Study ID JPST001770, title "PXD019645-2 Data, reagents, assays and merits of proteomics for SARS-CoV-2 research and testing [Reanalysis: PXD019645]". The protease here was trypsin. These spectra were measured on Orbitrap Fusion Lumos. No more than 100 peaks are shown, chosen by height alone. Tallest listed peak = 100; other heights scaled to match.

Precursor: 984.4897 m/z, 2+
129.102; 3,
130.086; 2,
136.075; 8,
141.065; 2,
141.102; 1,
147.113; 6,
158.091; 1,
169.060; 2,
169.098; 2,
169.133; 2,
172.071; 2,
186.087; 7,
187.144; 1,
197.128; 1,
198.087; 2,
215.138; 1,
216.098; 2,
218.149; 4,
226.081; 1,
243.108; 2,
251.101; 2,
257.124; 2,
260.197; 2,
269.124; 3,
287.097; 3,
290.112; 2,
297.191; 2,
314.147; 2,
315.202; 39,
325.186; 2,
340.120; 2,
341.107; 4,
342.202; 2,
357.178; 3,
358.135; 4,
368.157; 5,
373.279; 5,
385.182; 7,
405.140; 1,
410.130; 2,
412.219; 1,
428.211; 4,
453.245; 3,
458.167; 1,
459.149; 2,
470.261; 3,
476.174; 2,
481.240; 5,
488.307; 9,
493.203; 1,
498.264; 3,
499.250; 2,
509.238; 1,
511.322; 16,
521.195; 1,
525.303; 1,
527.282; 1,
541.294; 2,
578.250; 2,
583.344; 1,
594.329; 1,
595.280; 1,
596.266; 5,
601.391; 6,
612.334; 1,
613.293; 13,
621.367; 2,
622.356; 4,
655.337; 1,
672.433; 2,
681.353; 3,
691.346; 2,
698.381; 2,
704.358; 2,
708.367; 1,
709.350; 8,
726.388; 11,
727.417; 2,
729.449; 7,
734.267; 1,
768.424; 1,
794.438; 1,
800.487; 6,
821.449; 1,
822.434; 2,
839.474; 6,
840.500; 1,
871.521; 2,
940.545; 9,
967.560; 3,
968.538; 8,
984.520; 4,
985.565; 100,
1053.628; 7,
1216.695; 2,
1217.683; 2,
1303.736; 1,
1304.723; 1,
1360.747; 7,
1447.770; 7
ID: ANGDYSGSYLTLSQPVPAK
Assignment confidence: very strong
Error: +0.6 ppm; Share of listed intensity explained: 32%; Bond coverage: 12 of 18; Observed mass: 1966.965 Da; Residues the ladder does not order: A1-N2, G7-S8, T11-Q14, P15-V16
Assignments: 147.11 (y1 +K); 218.15 (y2 +A); 315.20 (y3 +P); 511.32 (y5 +PV); 940.55 (y9); 1053.63 (y10 +L); 1216.70 (y11 +Y); 1360.75 (y13 +GS); 1447.77 (y14 +S); 186.09 (b2 +AN); 243.11 (b3 +G); 358.14 (b4 +D); 521.20 (b5 +Y); 129.10 (y1-H2O); 130.09 (y1-NH3); 297.19 (y3-H2O); 622.36 (y6-NH3); 169.06 (b2-NH3); 226.08 (b3-NH3); 341.11 (b4-NH3); 734.27 (b8-H2O); 158.09 (a2); 493.20 (a5); 287.10 (NGD internal); 325.19 (QPV internal); 412.22 (SQPV internal); 136.08 (immonium Y)